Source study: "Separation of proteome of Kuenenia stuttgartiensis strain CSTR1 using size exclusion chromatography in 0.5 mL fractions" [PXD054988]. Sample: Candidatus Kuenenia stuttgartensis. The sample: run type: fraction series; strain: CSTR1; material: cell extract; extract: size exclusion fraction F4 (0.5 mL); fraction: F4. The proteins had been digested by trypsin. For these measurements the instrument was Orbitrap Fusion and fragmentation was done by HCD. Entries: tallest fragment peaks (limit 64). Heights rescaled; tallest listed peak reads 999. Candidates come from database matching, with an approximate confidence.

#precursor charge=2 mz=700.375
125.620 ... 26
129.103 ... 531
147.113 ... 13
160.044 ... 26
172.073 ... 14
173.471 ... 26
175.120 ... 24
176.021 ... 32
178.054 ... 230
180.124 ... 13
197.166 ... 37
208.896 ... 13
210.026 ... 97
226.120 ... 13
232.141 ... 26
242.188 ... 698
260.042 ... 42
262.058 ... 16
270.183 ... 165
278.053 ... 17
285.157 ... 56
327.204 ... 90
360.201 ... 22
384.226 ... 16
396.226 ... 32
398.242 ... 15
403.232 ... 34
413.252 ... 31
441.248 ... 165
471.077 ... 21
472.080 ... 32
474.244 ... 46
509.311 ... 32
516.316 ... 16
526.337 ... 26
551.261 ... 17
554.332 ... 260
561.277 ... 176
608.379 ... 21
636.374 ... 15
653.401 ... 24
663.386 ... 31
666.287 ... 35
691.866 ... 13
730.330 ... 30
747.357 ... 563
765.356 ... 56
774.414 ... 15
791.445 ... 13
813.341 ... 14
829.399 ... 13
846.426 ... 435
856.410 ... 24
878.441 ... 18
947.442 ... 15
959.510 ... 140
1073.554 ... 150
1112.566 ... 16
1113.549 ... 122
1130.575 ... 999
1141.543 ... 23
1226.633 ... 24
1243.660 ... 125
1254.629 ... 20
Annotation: 175.120 y1 +R; 232.141 y2 +G; 360.201 y3 +Q; 474.244 y4 +N; 561.277 y5 +S; 747.357 y6 +W; 846.426 y7 +V; 959.510 y8 +L; 1073.554 y9 +N; 1130.575 y10 +G; 1243.660 y11 +I; 270.183 b2 +(cam)-VI; 327.204 b3 +G; 441.248 b4 +N; 554.332 b5 +L; 653.401 b6 +V; 730.330 y6-NH3; 829.399 y7-NH3; 1112.566 y10-H2O; 1113.549 y10-NH3; 1226.633 y11-NH3; 636.374 b6-NH3; 129.103 a1; 242.188 a2; 413.252 a4; 526.337 a5; 691.866 p-NH3++; 172.073 GN internal; 285.157 IGN internal; 384.226 GNLV internal; 398.242 IGNL internal
Putative peptide: (cam)-VIGNLVWSNQGR, probability 85%
Modifications: carbamidomethylation on the N-terminus; Molecular formula: C61H98N20O18; Theoretical neutral mass: 1398.7368 Da; Intensity explained: 82%; Bond coverage: 11 of 11; Measured neutral mass: 1398.735 Da